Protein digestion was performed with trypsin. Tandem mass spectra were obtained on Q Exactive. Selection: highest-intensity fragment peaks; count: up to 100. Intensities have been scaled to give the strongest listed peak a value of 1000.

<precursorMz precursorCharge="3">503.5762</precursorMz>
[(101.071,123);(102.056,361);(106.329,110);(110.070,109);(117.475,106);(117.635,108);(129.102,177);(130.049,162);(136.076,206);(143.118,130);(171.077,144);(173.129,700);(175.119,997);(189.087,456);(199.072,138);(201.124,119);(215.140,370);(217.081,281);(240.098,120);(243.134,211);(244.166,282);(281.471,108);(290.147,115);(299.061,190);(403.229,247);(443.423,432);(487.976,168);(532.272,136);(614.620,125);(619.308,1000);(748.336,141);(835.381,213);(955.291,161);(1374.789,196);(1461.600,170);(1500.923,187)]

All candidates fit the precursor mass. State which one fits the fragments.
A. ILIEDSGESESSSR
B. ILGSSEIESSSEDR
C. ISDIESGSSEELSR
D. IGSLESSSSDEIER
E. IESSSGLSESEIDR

Answer: E
Match counts for b and y ions: 1 for A, 2 for B, 2 for C, 3 for D and 7 for E.

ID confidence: very high
Peak identities: 175.119 [y1]; 290.147 [y2]; 403.229 [y3]; 532.272 [y4]; 619.308 [y5]; 835.381 [y7]; 243.134 [b2]; 215.140 [a2]; 102.056 [Imm-E]